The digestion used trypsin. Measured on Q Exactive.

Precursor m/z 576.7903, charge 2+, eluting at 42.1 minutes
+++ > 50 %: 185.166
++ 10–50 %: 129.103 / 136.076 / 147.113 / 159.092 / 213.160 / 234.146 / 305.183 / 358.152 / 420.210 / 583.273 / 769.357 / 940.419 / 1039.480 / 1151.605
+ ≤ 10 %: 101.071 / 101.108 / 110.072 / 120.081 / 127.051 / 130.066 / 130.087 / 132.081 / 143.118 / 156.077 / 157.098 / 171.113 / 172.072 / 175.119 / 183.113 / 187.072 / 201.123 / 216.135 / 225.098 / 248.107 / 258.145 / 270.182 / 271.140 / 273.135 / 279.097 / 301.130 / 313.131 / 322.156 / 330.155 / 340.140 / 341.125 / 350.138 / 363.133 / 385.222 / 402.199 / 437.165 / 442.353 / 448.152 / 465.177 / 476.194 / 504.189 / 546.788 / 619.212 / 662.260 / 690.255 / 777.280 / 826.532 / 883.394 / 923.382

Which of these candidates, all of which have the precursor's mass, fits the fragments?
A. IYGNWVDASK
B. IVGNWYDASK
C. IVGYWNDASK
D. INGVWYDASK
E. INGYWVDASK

Option B, IVGNWYDASK.

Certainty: 99%
Explained peaks:
mz,ion
185.166,a2+
159.092,imm(W)
940.419,y8+
129.103,y1-H2O+
583.273,y5+
420.210,y4+
305.183,y3+
234.146,y2+
213.160,b2+
147.113,y1+
358.152,int GNW
136.076,imm(Y)
769.357,y6+
1039.480,y9+
130.087,y1-NH3+
465.177,int WYD
216.135,y2-H2O+
271.140,int VGN
402.199,y4-H2O+
279.097,int YD
172.072,int GN
273.135,int NW-CO
187.072,int DA
883.394,y7+
157.098,int VG
270.182,b3+
350.138,int YDA
437.165,int YDAS
301.130,int NW
101.108,imm(K)